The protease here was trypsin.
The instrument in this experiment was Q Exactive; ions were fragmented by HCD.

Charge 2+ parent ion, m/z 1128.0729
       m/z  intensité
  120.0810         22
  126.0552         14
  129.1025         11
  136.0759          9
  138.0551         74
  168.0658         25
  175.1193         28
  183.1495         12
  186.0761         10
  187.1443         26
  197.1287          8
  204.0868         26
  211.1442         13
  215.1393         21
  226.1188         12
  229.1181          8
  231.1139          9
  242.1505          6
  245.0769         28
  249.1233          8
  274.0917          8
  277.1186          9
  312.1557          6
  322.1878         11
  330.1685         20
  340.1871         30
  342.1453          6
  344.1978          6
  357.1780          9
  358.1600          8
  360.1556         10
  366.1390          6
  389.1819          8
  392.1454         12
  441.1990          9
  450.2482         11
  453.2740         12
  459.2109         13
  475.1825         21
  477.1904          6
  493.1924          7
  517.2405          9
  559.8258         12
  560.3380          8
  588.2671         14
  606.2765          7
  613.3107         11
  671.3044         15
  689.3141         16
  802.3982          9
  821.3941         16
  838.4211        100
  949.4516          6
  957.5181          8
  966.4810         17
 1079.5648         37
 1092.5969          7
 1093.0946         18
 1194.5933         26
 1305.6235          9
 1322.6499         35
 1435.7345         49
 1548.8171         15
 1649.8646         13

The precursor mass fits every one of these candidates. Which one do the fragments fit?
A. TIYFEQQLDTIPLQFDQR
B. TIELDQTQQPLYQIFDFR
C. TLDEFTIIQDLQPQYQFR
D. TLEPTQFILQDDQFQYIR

Choice C, TLDEFTIIQDLQPQYQFR.

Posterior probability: 99%
Assignments: {"F immonium": 120.0810, "Y immonium": 136.0759, "y1": 175.1193, "a2": 187.1443, "b2-H2O": 197.1287, "b2": 215.1393, "internal QP": 226.1188, "internal LD": 229.1181, "internal FT-H2O": 231.1139, "internal IQ": 242.1505, "internal DE": 245.0769, "internal FT": 249.1233, "internal EF": 277.1186, "b3-H2O": 312.1557, "y2": 322.1878, "b3": 330.1685, "internal IQD": 357.1780, "internal LDE": 358.1600, "internal PQY": 389.1819, "internal DEF": 392.1454, "b4-H2O": 441.1990, "y3": 450.2482, "b4": 459.2109, "internal DEFT": 493.1924, "internal QPQY": 517.2405, "b5-H2O": 588.2671, "b5": 606.2765, "y4": 613.3107, "b6-H2O": 689.3141, "b7-H2O": 802.3982, "y6-NH3": 821.3941, "y6": 838.4211, "y7-NH3": 949.4516, "y7": 966.4810, "y8": 1079.5648, "y9": 1194.5933, "y10-NH3": 1305.6235, "y10": 1322.6499, "y11": 1435.7345, "y12": 1548.8171, "y13": 1649.8646}